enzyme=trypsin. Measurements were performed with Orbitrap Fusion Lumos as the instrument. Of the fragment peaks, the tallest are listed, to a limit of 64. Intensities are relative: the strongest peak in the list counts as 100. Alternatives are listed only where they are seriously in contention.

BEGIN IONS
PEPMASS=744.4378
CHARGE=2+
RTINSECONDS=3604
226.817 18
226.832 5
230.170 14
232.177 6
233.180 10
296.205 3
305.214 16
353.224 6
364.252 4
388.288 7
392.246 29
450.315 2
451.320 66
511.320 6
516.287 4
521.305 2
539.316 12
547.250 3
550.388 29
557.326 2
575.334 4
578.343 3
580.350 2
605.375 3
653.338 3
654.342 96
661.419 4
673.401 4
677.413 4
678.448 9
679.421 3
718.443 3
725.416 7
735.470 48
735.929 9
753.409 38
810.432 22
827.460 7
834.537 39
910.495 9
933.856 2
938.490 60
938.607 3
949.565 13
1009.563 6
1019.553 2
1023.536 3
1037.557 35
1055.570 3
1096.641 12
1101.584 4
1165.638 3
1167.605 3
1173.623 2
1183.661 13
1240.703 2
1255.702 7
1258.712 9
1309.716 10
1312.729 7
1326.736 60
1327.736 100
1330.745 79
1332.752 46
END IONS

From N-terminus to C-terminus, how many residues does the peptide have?
8 amino acid residues.

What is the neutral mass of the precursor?
A neutral mass of 1486.861 Da follows from (m/z − 1.00728) × 2.

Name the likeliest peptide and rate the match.
[+304.2071]-SFDVGQVK[+304.2071]
Conf.: almost certain, 99%

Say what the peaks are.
{"y1+": 451.320, "y2+": 550.388, "y3+": 678.448, "y4+": 735.470, "y5+": 834.537, "y6+": 949.565, "y7+": 1096.641, "b1+": 392.246, "b2+": 539.316, "b3+": 654.342, "b4+": 753.409, "b5+": 810.432, "b6+": 938.490, "b7+": 1037.557, "y3-NH3+": 661.419, "y4-NH3+": 718.443, "b2-H2O+": 521.305, "b7-H2O+": 1019.553, "a1+": 364.252, "a2+": 511.320, "a4+": 725.416, "a6+": 910.495, "a7+": 1009.563, "precursor-NH3++": 735.929, "tag ion": 305.214}

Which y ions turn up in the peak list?
y1, y2, y3, y4, y5, y6 and y7.

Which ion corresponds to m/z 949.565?
The peak at m/z 949.565 belongs to y6+, i.e. the last 6 residues (DVGQVK), charge 1+.

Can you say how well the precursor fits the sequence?
From the calculated m/z, 744.4393, an error of -2.0 ppm follows.

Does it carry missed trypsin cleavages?
None were missed.